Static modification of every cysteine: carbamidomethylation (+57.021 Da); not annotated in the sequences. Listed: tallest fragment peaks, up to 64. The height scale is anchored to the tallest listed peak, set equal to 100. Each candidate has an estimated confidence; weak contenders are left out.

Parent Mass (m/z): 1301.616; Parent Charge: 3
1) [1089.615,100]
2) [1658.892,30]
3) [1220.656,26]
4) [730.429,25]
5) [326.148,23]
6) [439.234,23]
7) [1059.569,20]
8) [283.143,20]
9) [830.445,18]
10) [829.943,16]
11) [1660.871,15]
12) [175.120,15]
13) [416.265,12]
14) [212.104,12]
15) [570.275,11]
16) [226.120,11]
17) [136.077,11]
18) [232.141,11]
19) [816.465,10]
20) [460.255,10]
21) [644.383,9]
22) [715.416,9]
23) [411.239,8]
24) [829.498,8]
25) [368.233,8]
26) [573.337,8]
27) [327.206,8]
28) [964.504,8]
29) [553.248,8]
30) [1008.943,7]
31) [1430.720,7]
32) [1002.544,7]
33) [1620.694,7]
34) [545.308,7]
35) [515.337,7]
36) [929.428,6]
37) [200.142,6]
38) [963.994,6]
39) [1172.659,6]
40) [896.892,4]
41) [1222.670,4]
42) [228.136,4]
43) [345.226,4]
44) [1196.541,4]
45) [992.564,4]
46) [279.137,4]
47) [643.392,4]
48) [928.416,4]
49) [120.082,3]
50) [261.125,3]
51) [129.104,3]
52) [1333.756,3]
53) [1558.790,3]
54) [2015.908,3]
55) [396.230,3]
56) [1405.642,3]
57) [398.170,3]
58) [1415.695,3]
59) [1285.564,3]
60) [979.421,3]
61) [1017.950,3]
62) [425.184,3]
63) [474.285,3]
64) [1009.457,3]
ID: RYFNPTGAH[+15.9949]ASGCIGEDPQGIPNNLMPYVSQVAIGR (confidence 0.50) / RYFNPTGAHASGCIGEDP[+15.9949]QGIPNNLMPYVSQVAIGR (confidence 0.15) / RYFNP[+15.9949]TGAHASGCIGEDPQGIPNNLMPYVSQVAIGR (confidence 0.15)
Species: Homo sapiens
Precursor neutral mass: 3901.826 Da
Assignments, taking the likeliest candidate:
175.12,y1 +R
232.14,y2 +G
345.23,y3 +I
416.27,y4 +A
515.34,y5 +V
643.39,y6 +Q
730.43,y7 +S
829.50,y8 +V
992.56,y9 +Y
1089.62,y10 +P
545.31,y10^2
1220.66,y11 +M
1333.76,y12 +L
1658.89,y15 +PNN
829.94,y15^2
1285.56,b24^2
200.14,int NL-CO
212.10,int NP
226.12,int PQ
228.14,int NL
261.13,int PY
283.14,int PQG
326.15,int PNN
396.23,int PQGI
398.17,int DPQG
425.18,int YFN
439.23,int IPNN
570.28,int PNNLM
120.08,imm(F)
136.08,imm(Y)
830.45,y15^2 iso1

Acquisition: Organism of origin: Homo sapiens. These are HCD spectra.